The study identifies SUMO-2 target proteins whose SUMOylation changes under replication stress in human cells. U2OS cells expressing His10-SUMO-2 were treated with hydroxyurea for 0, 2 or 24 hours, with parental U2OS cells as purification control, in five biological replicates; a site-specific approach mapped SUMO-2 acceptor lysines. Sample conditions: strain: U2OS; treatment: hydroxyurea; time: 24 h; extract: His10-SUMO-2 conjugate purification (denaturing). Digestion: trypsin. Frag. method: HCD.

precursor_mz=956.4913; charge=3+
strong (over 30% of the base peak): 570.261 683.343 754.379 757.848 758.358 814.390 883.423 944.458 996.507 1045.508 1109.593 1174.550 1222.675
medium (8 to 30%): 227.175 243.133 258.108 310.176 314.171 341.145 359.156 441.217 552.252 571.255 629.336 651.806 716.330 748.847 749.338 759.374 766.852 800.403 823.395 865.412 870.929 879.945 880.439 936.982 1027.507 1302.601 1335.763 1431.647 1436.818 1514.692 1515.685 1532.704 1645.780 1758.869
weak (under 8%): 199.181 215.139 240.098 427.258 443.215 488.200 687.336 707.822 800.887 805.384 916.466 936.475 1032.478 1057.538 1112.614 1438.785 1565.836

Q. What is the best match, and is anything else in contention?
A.
1) AAASATREWTEQETLLLLEALEMYK, probability 99%

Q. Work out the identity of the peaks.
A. 199.18 (int LL-CO) | 215.14 (int TL) | 227.18 (int LL) | 240.10 (int EQ-H2O) | 243.13 (int LE) | 258.11 (int EQ) | 310.18 (y2) | 314.17 (int LEA) | 341.15 (int TEQ-H2O) | 359.16 (int TEQ) | 427.26 (int LLEA) | 441.22 (y3) | 443.22 (int EALE) | 488.20 (int TEQE) | 552.25 (y4-H2O) | 570.26 (y4) | 629.34 (b7) | 651.81 (b12++) | 683.34 (y5) | 707.82 (b13-NH3++) | 716.33 (b13++) | 754.38 (y6) | 757.85 (b14-H2O++) | 766.85 (b14++) | 814.39 (b15-H2O++) | 823.40 (b15++) | 865.41 (y7-H2O) | 870.93 (b16-H2O++) | 879.95 (b16++) | 880.44 (b16++ 13C) | 883.42 (y7) | 916.47 (a9) | 936.48 (b17++) | 936.98 (b17++ 13C) | 944.46 (b9) | 996.51 (y8) | 1045.51 (b10) | 1057.54 (b19++) | 1109.59 (y9) | 1174.55 (b11) | 1222.68 (y10) | 1302.60 (b12) | 1335.76 (y11) | 1431.65 (b13) | 1436.82 (y12) | 1514.69 (b14-H2O) | 1515.69 (b14-NH3) | 1532.70 (b14) | 1565.84 (y13) | 1645.78 (b15) | 1758.87 (b16)

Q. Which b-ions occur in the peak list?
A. b7, b9, b10, b11, b12, b13, b14, b15, b16, b17 and b19.

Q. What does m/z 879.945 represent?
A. m/z 879.945 = b16++; the first 16 residues (AAASATREWTEQETLL), charge 2+.

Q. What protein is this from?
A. SWI/SNF complex subunit SMARCC2 (SMARCC2, Q8TAQ2), residues 593 to 617.

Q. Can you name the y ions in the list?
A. y2, y3, y4, y5, y6, y7, y8, y9, y10, y11, y12 and y13.